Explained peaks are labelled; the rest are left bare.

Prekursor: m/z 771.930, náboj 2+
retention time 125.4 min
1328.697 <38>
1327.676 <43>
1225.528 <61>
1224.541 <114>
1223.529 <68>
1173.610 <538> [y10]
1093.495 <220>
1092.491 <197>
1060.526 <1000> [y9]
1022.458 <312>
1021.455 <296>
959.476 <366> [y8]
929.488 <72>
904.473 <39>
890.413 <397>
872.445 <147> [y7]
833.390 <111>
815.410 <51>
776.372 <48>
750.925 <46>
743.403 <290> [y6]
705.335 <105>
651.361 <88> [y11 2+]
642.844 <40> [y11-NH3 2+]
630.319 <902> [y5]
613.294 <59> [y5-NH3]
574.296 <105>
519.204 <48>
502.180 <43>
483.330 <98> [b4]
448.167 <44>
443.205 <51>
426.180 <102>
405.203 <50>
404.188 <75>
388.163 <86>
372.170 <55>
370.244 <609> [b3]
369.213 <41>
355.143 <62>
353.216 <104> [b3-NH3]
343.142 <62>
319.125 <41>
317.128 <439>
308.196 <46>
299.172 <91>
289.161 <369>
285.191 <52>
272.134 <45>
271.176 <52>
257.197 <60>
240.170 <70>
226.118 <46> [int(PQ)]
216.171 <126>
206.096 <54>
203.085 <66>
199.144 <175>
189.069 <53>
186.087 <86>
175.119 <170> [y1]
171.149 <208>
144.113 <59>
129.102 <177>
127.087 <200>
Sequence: [Carbamyl]-VVKITSEIPQTER
Reliability: 98%
PTMs: carbamylation on the N-terminus | Molecular formula: C66H115N19O23 | Calculated mass: 1541.8413 Da | Bond coverage: 8 of 12 | Protein: SAP domain-containing ribonucleoprotein (SARNP, P82979) | Location: 90-102 | Species: Homo sapiens

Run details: The specimen is from Homo sapiens. The sample: strain: LoVo. Proteins were proteolysed with trypsin. Fragmentation = HCD.